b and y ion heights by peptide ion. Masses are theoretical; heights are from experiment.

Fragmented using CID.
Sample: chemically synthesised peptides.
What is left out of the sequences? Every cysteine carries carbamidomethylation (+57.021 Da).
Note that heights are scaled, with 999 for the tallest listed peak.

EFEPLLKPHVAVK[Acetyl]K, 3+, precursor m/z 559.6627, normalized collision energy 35
277.118: 60 (b2)
293.700: 10 (y5++)
317.218: 10 (y2)
406.161: 60 (b3)
410.756: 100 (y7++)
416.287: 30 (y3)
474.803: 330 (y8++)
487.324: 120 (y4)
503.214: 10 (b4)
531.345: 130 (y9++)
546.298: 10 (b9++)
586.392: 130 (y5)
587.887: 110 (y10++)
595.832: 20 (b10++)
616.298: 10 (b5)
636.414: 999 (y11++)
680.885: 30 (b12++)
700.935: 290 (y12++)
723.451: 20 (y6)
729.382: 20 (b6)
765.938: 40 (b13++)
774.469: 30 (y13++)
820.504: 60 (y7)

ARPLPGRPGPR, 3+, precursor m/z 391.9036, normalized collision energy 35
136.589: 20 (y2++)
175.119: 80 (y1)
213.627: 70 (y4++)
228.146: 160 (b2)
268.171: 30 (b5++)
272.172: 30 (y2)
291.677: 20 (y5++)
320.188: 400 (y6++)
325.198: 30 (b3)
329.193: 60 (y3)
368.714: 330 (y7++)
374.732: 569 (b7++)
423.259: 20 (b8++)
425.256: 50 (y8++)
426.246: 549 (y4)
438.282: 240 (b4)
451.770: 130 (b9++)
473.783: 999 (y9++)
500.296: 130 (b10++)
535.335: 30 (b5)
551.833: 10 (y10++)
592.357: 40 (b6)
736.421: 30 (y7)

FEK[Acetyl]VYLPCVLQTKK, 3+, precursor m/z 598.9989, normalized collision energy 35
277.118: 90 (b2)
358.737: 10 (y6++)
376.255: 30 (y3)
447.224: 260 (b3)
487.279: 460 (y8++)
504.314: 30 (y4)
543.821: 130 (y9++)
546.292: 110 (b4)
617.398: 60 (y5)
625.352: 400 (y10++)
674.886: 559 (y11++)
709.356: 100 (b5)
710.371: 20 (b11++)
716.466: 40 (y6)
759.939: 999 (y12++)
822.440: 130 (b6)
824.942: 100 (b13++)
876.497: 30 (y7)
973.550: 170 (y8)
1079.523: 10 (b8)
1249.697: 10 (y10)

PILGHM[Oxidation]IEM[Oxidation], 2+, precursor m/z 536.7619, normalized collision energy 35
166.053: 159 (y1)
211.144: 295 (b2)
295.096: 250 (y2)
324.228: 114 (b3)
333.176: 45 (b6++)
375.151: 68 (y6++)
381.250: 45 (b4)
389.718: 159 (b7++)
408.180: 91 (y3)
431.694: 91 (y7++)
454.239: 568 (b8++)
488.236: 114 (y8++)
518.309: 795 (b5)
555.215: 159 (y4)
665.344: 182 (b6)
692.274: 68 (y5)
749.296: 386 (y6)
778.428: 613 (b7)
862.380: 999 (y7)
907.471: 976 (b8)
975.464: 91 (y8)

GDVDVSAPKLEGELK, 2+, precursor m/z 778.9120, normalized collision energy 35
260.197: 150 (y2)
272.124: 70 (b3)
387.151: 250 (b4)
389.239: 10 (y3)
446.261: 160 (y4)
457.271: 70 (y8++)
486.219: 180 (b5)
492.790: 50 (y9++)
536.306: 130 (y10++)
556.285: 10 (b11++)
573.251: 80 (b6)
575.304: 100 (y5)
585.840: 559 (y11++)
643.354: 390 (y12++)
644.289: 160 (b7)
649.317: 50 (b13++)
688.388: 120 (y6)
692.888: 679 (y13++)
705.859: 50 (b14++)
741.341: 80 (b8)
750.401: 90 (y14++)
816.483: 50 (y7)
913.535: 999 (y8)
982.520: 50 (b10)
984.572: 370 (y9)
1071.604: 959 (y10)
1111.563: 140 (b11)
1168.584: 20 (b12)
1170.673: 100 (y11)
1285.700: 50 (y12)
1297.627: 240 (b13)
1410.711: 90 (b14)

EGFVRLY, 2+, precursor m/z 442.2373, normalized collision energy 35
182.081: 490 (y1)
187.071: 30 (b2)
295.165: 150 (y2)
334.140: 30 (b3)
349.205: 90 (y5++)
351.700: 20 (b6++)
433.208: 330 (b4)
451.266: 999 (y3)
550.335: 130 (y4)
697.403: 30 (y5)
702.393: 50 (b6)

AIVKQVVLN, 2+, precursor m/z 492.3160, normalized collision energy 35
185.128: 110 (b2)
246.145: 380 (y2)
270.679: 30 (b5++)
284.197: 50 (b3)
345.213: 569 (y3)
369.747: 110 (b7++)
400.255: 310 (y7++)
412.292: 150 (b4)
426.289: 240 (b8++)
444.282: 70 (y4)
456.797: 90 (y8++)
540.350: 50 (b5)
572.340: 70 (y5)
639.419: 370 (b6)
700.435: 150 (y6)
738.487: 889 (b7)
799.504: 430 (y7)
851.571: 999 (b8)

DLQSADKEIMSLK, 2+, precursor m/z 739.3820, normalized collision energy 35
229.118: 40 (b2)
260.197: 50 (y2)
347.229: 180 (y3)
357.177: 100 (b3)
424.749: 30 (y7++)
444.209: 60 (b4)
478.269: 200 (y4)
500.751: 20 (b9++)
515.246: 60 (b5)
517.781: 30 (y9++)
561.297: 240 (y10++)
566.271: 110 (b10++)
591.353: 260 (y5)
609.787: 40 (b11++)
625.326: 310 (y11++)
630.273: 110 (b6)
681.869: 999 (y12++)
720.396: 240 (y6)
758.368: 30 (b7)
848.491: 559 (y7)
887.411: 220 (b8)
963.518: 460 (y8)
1000.495: 240 (b9)
1034.555: 360 (y9)
1121.587: 859 (y10)
1131.535: 160 (b10)
1218.567: 140 (b11)
1249.646: 100 (y11)
1331.651: 150 (b12)